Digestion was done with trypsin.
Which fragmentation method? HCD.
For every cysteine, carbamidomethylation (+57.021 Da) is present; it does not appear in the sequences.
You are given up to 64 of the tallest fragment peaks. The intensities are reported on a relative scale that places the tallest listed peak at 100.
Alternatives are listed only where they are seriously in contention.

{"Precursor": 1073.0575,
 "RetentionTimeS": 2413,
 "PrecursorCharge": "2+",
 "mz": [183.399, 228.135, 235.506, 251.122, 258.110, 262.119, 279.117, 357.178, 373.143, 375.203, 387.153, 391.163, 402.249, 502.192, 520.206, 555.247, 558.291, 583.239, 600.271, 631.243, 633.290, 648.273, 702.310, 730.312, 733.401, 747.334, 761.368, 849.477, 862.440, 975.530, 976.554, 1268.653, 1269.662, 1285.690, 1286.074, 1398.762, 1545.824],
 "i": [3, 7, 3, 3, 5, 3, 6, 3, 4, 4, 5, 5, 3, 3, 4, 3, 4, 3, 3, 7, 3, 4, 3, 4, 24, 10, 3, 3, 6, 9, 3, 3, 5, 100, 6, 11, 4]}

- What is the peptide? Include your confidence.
  VQEENFIPNVIEPSFGIGR
Estimated confidence: almost certain, 99%

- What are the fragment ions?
    1285.69 y12
  733.40 y7
  1398.76 y13
  747.33 b6
  975.53 y9
  228.14 b2
  862.44 y8
  391.16 internal ENF
  258.11 internal QE
  1269.66 y12-NH3 isotope
  387.15 internal QEE
  520.21 internal EENF
  375.20 internal NFI
  730.31 b6-NH3
  1545.82 y14
  402.25 y4
  583.24 b5-NH3
  262.12 internal NF
  1268.65 y12-NH3
  600.27 b5
  357.18 b3

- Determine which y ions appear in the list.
  y4, y7, y8, y9, y12, y13 and y14.